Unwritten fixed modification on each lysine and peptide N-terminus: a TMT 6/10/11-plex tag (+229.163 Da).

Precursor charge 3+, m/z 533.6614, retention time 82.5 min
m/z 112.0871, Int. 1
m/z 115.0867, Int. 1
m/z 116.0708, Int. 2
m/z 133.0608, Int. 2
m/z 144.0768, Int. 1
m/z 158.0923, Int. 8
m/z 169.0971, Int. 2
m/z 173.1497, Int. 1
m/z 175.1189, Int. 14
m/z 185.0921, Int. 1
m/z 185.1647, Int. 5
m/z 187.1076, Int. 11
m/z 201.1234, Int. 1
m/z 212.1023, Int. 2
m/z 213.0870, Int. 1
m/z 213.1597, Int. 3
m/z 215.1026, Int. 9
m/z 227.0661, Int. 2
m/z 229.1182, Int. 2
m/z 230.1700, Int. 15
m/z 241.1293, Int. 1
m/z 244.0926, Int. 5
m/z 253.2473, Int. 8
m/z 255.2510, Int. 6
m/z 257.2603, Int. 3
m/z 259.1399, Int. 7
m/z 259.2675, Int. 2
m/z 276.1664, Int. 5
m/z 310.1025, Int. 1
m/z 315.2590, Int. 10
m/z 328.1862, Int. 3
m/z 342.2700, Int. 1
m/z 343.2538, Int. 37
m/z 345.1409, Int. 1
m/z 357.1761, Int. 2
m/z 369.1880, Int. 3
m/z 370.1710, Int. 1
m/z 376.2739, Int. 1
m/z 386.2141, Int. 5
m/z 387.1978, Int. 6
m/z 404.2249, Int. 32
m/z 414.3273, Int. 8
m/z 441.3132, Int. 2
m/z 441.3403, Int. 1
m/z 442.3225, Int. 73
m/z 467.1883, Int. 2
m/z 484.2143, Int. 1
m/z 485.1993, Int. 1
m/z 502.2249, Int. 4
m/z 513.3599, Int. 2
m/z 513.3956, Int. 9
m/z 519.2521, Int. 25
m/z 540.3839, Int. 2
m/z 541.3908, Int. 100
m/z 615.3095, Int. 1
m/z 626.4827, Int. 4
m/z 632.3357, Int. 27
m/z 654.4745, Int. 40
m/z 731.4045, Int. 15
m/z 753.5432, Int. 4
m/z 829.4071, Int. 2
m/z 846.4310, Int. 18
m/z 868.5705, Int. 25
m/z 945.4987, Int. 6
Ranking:
* LVVIVDVIDQTR (0.99)
Chemical formula: C69[13C]4H128N17[15N]O21
Share of listed intensity explained: 91%
Residues the ladder does not order: none
Labelled peaks:
m/z 175.1189: y1
m/z 276.1664: y2
m/z 404.2249: y3
m/z 519.2521: y4
m/z 632.3357: y5
m/z 731.4045: y6
m/z 846.4310: y7
m/z 945.4987: y8
m/z 343.2538: b1
m/z 442.3225: b2
m/z 541.3908: b3
m/z 654.4745: b4
m/z 753.5432: b5
m/z 868.5705: b6
m/z 158.0923: y1-NH3
m/z 259.1399: y2-NH3
m/z 386.2141: y3-H2O
m/z 387.1978: y3-NH3
m/z 502.2249: y4-NH3
m/z 615.3095: y5-NH3
m/z 829.4071: y7-NH3
m/z 315.2590: a1
m/z 414.3273: a2
m/z 513.3956: a3
m/z 626.4827: a4
m/z 185.1647: internal VI-CO
m/z 187.1076: internal VD-CO
m/z 201.1234: internal ID-CO
m/z 213.1597: internal VI
m/z 215.1026: internal VD
m/z 229.1182: internal ID
m/z 244.0926: internal DQ
m/z 328.1862: internal IVD
m/z 345.1409: internal DQT
m/z 357.1761: internal IDQ
m/z 112.0871: immonium R-NH3
m/z 230.1700: cleaved tag

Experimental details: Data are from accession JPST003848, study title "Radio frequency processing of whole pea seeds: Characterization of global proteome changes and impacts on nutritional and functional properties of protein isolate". Organism(s): Lathyrus oleraceus subsp. oleraceus. Sample conditions: material: seed protein isolate. Enzymatic digestion was performed using trypsin. Acquisition instrument: Q Exactive.